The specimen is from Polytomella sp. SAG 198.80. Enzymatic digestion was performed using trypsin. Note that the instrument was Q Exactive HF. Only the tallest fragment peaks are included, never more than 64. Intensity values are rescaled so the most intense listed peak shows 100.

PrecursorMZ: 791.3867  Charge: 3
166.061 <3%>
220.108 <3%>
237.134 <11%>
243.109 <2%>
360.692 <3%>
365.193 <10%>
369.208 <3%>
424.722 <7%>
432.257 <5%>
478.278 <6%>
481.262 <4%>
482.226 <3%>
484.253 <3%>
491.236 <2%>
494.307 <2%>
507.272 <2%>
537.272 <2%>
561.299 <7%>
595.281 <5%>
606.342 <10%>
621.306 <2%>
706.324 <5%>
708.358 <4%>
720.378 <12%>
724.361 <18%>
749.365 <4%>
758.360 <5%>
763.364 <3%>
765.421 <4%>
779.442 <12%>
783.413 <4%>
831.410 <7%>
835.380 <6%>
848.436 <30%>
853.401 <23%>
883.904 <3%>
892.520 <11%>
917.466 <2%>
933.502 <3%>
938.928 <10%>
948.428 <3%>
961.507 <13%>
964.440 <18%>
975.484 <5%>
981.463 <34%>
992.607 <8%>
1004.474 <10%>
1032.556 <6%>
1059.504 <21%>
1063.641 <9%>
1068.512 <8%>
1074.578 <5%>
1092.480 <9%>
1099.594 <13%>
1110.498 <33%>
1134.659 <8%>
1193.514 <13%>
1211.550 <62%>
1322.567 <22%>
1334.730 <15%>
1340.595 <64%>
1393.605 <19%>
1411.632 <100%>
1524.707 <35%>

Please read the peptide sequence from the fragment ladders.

For the precursor at m/z 791.3867 in charge state 3+, the neutral mass is 2371.138 Da.

y series | from C-terminus | start H2O + H+ (19.018):
y 432.257: +413.239 = an open gap
y 561.299: +129.042 = E
y 724.361: +163.062 = Y
y 853.401: +129.040 = E
y 981.463: +128.062 = Q
y 1110.498: +129.035 = E
y 1211.550: +101.052 = T
y 1340.595: +129.045 = E
y 1411.632: +71.037 = A
y 1524.707: +113.075 = L/I
Between the last y ion and the whole peptide (MH+): 847.44 = an open gap

b ladder as read from the N-terminus, with a proton (1.007) as the base:
b2 237.134: +236.127 = perhaps H + V (order unknown)
b3 365.193: +128.059 = Q
b4 478.278: +113.085 = L/I
b5 606.342: +128.064 = Q
b6 720.378: +114.036 = N
b7 848.436: +128.058 = Q
b9 1032.556: +184.120 = perhaps A + L/I (order unknown)

These singly charged ions give only part of the sequence: <gap 236.127>QLQNQLAETEQEYE<gap 413.239>. Leu and Ile weigh the same, so both are written L.

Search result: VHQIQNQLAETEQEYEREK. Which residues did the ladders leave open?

VH weighs 236.127, for the gap of 236.127.
REK weighs 413.239, for the gap of 413.239.
Total: 2371.140 Da calculated, 2371.138 Da from the precursor.

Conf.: confident
Peak annotations: 237.134 -> b(2), 243.109 -> int QN, 360.692 -> b(6)²⁺, 365.193 -> b(3), 424.722 -> b(7)²⁺, 432.257 -> y(3), 478.278 -> b(4), 481.262 -> b(8)²⁺, 482.226 -> y(7)-H2O²⁺, 484.253 -> int QIQN, 491.236 -> y(7)²⁺, 561.299 -> y(4), 606.342 -> b(5), 706.324 -> y(11)²⁺, 720.378 -> b(6), 724.361 -> y(5), 758.360 -> y(18)³⁺, 831.410 -> b(7)-NH3, 848.436 -> b(7), 853.401 -> y(6), 883.904 -> y(14)²⁺, 938.928 -> y(15)-H2O²⁺, 964.440 -> y(7)-NH3, 981.463 -> y(7), 1004.474 -> y(16)²⁺, 1032.556 -> b(9), 1059.504 -> y(17)-H2O²⁺, 1068.512 -> y(17)²⁺, 1110.498 -> y(8), 1211.550 -> y(9), 1340.595 -> y(10), 1393.605 -> y(11)-H2O, 1411.632 -> y(11), 1524.707 -> y(12)